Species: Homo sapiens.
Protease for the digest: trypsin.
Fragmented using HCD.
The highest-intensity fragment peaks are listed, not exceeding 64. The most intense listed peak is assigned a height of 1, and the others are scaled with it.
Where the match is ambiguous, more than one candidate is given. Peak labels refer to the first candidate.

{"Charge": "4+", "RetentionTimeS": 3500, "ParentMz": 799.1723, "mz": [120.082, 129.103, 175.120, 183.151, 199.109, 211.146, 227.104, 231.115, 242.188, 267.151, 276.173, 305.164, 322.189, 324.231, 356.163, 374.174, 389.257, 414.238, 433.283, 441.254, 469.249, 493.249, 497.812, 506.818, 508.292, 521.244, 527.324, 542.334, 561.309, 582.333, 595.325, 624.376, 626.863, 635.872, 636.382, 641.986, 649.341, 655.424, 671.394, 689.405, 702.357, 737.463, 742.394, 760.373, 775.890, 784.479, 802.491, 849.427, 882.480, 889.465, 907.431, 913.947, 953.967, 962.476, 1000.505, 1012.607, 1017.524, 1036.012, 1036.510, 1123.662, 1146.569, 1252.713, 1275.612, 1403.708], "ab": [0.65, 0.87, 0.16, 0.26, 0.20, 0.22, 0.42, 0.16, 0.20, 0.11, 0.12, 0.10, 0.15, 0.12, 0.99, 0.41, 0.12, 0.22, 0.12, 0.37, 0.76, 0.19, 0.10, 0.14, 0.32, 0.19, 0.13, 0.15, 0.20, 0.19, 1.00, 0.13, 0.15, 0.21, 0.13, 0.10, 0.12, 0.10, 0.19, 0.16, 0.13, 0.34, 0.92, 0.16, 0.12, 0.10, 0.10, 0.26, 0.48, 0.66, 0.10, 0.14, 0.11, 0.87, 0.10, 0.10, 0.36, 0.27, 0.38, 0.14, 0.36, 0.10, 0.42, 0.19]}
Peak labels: y1 175.120, y2 322.189, y4 508.292, y5 595.325, y6 742.394, y7 889.465, y8 1017.524, y9 1146.569, y10 1275.612, y11 1403.708, y11 2+ 702.357, y12 2+ 775.890, y13 2+ 849.427, y14 2+ 913.947, y15 2+ 962.476, y15 3+ 641.986, y16 2+ 1036.012, b3 356.163, b4 469.249, b5 582.333, b8 882.480, b10 1123.662, b11 2+ 635.872, y2-NH3 305.164, y8-NH3 1000.505, y15-NH3 2+ 953.967, b11-H2O 1252.713, b11-H2O 2+ 626.863, a2 231.115, a4 441.254, int PL-CO 183.151, int PE-CO 199.109, int PL 211.146, int PE 227.104, int LK 242.188, int KF 276.173, int PLL 324.231, int FPE 374.174, int IKF 389.257, int LKGD 414.238, int FPEF 521.244, int PLLKGD 624.376, int PEFFK 649.341, Imm-F 120.082, y16 2+ isotope 1036.510
Shortlist: {"[Gln->pyro-Glu]-QFPLLKGDIKFPEFFKEEQFFSSVFR": 0.99}
Modifications: cyclisation to pyroglutamate on the N-terminus
Elemental formula: C157H221N33O39
Precursor error: +8.6 ppm
Matched intensity: 80%
Observed mass: 3192.660 Da
Order not shown by the fragments: Q1-P3, K6-D8, I9-K10, S23-V24